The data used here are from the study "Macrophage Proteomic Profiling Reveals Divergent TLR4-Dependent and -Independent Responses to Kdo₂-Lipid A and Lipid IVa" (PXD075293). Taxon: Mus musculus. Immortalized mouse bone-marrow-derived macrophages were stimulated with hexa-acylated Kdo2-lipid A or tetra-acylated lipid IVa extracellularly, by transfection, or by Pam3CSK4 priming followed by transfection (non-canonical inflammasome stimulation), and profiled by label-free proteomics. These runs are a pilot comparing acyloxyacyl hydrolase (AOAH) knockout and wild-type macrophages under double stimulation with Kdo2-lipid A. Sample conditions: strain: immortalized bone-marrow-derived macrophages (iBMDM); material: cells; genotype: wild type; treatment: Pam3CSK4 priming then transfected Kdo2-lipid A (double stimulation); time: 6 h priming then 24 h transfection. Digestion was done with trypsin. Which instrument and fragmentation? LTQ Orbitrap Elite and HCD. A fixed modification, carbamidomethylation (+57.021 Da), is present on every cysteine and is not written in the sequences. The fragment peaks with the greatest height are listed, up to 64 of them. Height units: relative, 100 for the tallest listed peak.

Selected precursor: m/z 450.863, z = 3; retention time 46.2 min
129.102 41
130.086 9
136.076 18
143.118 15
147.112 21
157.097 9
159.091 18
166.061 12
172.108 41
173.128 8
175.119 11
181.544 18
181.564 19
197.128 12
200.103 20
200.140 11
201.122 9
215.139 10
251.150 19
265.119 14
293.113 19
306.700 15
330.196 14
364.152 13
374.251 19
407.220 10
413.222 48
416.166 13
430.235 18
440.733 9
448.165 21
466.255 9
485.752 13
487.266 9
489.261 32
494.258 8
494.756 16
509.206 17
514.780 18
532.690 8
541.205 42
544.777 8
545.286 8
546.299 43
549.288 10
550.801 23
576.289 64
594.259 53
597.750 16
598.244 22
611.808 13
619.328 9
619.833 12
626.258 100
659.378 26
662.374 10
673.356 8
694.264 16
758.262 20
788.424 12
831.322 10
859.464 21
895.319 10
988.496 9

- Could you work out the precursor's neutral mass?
  Neutral mass: 1349.567 Da; formula: (m/z − 1.00728) × 3.

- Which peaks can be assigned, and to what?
  147.11 y1; 541.21 y4; 758.26 y6; 895.32 y7; 448.17 y7(2+); 597.75 y9(2+); 626.26 y10(2+); 157.10 b2; 130.09 y1-17; 694.26 y6-64; 831.32 y7-64; 416.17 y7-64(2+); 532.69 y8-17(2+); 594.26 y10-64(2+); 129.10 a2; 159.09 immonium W

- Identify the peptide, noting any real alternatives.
  VGIWHCGSCM(ox)K
P(correct): 99%

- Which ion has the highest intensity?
  The ion y10(2+) accounts for m/z 626.258: the last 10 residues (GIWHCGSCMK), charge 2+.

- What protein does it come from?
  Large ribosomal subunit protein eL43 (Rpl37a, P61514), residues 52 to 62.

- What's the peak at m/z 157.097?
  m/z: 157.097 | Ion: b2 | Description: the first 2 residues (VG), charge 1+